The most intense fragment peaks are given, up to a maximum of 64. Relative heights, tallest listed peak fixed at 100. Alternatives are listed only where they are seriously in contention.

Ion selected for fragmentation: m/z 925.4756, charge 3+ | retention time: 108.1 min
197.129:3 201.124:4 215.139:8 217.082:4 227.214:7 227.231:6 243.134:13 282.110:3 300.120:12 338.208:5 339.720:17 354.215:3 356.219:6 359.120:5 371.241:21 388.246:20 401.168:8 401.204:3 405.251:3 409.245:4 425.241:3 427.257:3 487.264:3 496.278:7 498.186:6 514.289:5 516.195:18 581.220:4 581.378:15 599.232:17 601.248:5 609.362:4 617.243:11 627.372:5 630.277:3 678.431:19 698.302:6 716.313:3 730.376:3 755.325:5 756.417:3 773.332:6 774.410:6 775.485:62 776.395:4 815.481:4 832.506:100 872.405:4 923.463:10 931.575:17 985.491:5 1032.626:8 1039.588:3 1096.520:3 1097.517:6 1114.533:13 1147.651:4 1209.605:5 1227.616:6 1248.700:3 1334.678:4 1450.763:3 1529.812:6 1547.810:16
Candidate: ELLASLENDEIPSDTDTVGPPPLPVR 99%
Molecular formula: C121H196N30O44
Calculated mass: 2773.4022 Da
Precursor error: +1.0 ppm
Explained intensity: 82%
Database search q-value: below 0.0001
Measured neutral mass: 2773.405 Da
What each peak is:
mz,ion
371.241,y3
581.378,y5
678.431,y6
339.720,y6^2+
775.485,y7
388.246,y7^2+
832.506,y8
931.575,y9
1032.626,y10
1147.651,y11
1248.700,y12
1450.763,y14
1547.810,y15
774.410,y15^2+
243.134,b2
356.219,b3
427.257,b4
514.289,b5
627.372,b6
756.417,b7
985.491,b9
1114.533,b10
1227.616,b11
354.215,y3-17
815.481,y8-17
1529.812,y15-18
338.208,b3-18
409.245,b4-18
496.278,b5-18
609.362,b6-18
1096.520,b10-18
1209.605,b11-18
215.139,a2
197.129,internal-PV
201.124,internal-SL
217.082,internal-DT
282.110,internal-PSD-18
300.120,internal-PSD
359.120,internal-END
401.168,internal-PSDT
401.204,internal-ASLE
405.251,internal-PPPL
516.195,internal-PSDTD
617.243,internal-PSDTDT

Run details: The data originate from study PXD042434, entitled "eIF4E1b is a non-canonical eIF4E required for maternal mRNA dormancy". The analysed material came from Danio rerio. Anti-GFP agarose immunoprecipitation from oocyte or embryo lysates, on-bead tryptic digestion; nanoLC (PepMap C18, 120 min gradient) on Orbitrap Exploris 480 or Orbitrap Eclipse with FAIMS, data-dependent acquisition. Protein digestion was performed with trypsin. Precursors were fragmented using HCD.